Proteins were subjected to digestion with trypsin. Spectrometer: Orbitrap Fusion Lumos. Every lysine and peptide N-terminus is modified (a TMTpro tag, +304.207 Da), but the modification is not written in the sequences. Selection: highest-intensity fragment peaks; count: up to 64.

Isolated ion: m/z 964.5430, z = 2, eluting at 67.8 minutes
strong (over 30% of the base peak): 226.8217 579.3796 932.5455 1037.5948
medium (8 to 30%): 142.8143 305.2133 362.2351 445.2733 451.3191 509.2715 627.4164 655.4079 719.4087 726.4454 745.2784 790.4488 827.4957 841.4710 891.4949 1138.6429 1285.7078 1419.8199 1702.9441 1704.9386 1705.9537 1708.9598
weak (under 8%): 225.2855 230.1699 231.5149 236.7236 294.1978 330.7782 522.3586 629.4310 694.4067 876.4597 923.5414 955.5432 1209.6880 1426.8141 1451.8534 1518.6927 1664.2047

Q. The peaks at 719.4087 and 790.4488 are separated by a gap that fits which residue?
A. Observed 71.0401, residue mass 71.0371, matched to alanine (A).

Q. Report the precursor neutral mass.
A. In daltons, 1927.071, from (m/z − 1.00728) × 2.

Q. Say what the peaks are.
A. 932.5455 = p-CH4SO++ | 1037.5948 = y7+ | 579.3796 = y3+ | 509.2715 = b2+ | 1138.6429 = y8+ | 451.3191 = y1+ | 719.4087 = b4+ | 445.2733 = b2-CH4SO+ | 841.4710 = y5+ | 891.4949 = b6+ | 790.4488 = b5+ | 827.4957 = b6-CH4SO+ | 655.4079 = b4-CH4SO+ | 1419.8199 = y11+ | 726.4454 = b5-CH4SO+ | 362.2351 = b1+ | 1285.7078 = b10-CH4SO+ | 305.2133 = intact tag | 694.4067 = y4+ | 1209.6880 = y9+ | 955.5432 = p-H2O++ | 522.3586 = y2+

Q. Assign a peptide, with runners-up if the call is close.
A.
#1 GM[+15.9949]PIATPVFDGAK [confident]

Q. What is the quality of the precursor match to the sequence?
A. Theoretical m/z = 964.5440, thus error = -1.0 ppm.

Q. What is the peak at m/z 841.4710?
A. The annotation at m/z 841.4710 is y5+, which stands for the last 5 residues (FDGAK), charge 1+.

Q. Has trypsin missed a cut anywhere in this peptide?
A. Count: 0.